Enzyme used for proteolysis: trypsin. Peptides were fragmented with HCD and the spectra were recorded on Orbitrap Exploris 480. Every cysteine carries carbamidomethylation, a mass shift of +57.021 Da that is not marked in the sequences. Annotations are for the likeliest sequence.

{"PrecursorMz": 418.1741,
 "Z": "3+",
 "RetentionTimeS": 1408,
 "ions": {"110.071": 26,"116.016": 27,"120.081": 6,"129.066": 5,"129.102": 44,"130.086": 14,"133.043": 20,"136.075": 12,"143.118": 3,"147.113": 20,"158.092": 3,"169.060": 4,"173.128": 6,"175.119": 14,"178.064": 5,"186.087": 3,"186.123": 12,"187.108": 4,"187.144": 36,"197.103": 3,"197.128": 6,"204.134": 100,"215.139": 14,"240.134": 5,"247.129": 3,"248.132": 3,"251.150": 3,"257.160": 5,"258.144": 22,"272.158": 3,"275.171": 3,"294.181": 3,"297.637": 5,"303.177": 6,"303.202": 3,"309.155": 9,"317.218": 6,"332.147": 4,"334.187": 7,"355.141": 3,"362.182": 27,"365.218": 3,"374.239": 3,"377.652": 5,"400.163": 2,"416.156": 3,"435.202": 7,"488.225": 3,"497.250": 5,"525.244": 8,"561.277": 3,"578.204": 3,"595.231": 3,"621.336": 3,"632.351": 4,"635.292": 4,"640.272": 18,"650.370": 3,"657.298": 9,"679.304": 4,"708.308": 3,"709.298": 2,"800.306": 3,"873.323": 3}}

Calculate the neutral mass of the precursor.
Mass (neutral) 1251.500 Da, computed as (m/z − 1.00728) × 3.

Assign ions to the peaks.
y1-H2O 129.102
b3-H2O 362.182
H immonium 110.071
y2-NH3 258.144
y1 147.113
C(cam) immonium 133.043
b5-H2O 640.272
a2 215.139
y1-NH3 130.086
Y immonium 136.075
b4-H2O 525.244
y3 435.202
y2-H2O 257.160
y4 595.231
HYD internal 416.156
b6-H2O 800.306
y4-NH3 578.204
y2 275.171
y6 873.323

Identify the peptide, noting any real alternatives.
ELHYDCCQK
Probability: 99%
Other possibilities: none

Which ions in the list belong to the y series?
y1, y2, y3, y4 and y6.

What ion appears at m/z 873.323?
The peak at m/z 873.323 belongs to y6, i.e. the last 6 residues (YDCCQK), charge 1+.

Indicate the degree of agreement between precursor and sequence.
Referenced to the computed m/z of 418.1744, the error is -0.6 ppm.